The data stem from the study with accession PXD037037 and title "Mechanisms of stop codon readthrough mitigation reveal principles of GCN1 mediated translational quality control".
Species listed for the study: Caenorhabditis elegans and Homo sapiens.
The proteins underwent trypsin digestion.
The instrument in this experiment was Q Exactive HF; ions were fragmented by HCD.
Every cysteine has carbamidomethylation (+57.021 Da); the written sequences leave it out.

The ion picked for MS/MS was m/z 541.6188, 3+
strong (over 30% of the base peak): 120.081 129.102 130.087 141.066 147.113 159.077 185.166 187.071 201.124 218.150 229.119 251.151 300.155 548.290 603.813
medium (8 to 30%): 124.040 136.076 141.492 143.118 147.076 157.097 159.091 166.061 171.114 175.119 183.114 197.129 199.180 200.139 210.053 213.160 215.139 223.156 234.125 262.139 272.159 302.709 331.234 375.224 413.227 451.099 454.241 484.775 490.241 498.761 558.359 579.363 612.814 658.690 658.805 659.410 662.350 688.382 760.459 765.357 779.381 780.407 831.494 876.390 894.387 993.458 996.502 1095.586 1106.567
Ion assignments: 147.113 -> y1, 218.150 -> y2, 331.234 -> y3, 688.382 -> y6, 413.227 -> y7++, 996.502 -> y9, 498.761 -> y9++, 1095.586 -> y10, 548.290 -> y10++, 612.814 -> y11++, 662.350 -> y12++, 187.071 -> b2, 300.155 -> b3, 129.102 -> y1-H2O, 130.087 -> y1-NH3, 200.139 -> y2-H2O, 201.124 -> y2-NH3, 490.241 -> y9-NH3++, 603.813 -> y11-H2O++, 159.077 -> a2, 272.159 -> a3, 157.097 -> int VG, 185.166 -> int IV-CO, 213.160 -> int IV, 229.119 -> int VE
Proposed peptide: GEIVEVGNHDELIAK
Estimated probability: 99%
Close rivals: nothing close
Elemental formula: C70H115N19O25; Monoisotopic mass: 1621.8312 Da; Mass error: +2.1 ppm; Bond coverage: 10 of 14; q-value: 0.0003; Order not fixed by the main ion series: G1-E2, G7-N8, D10-L12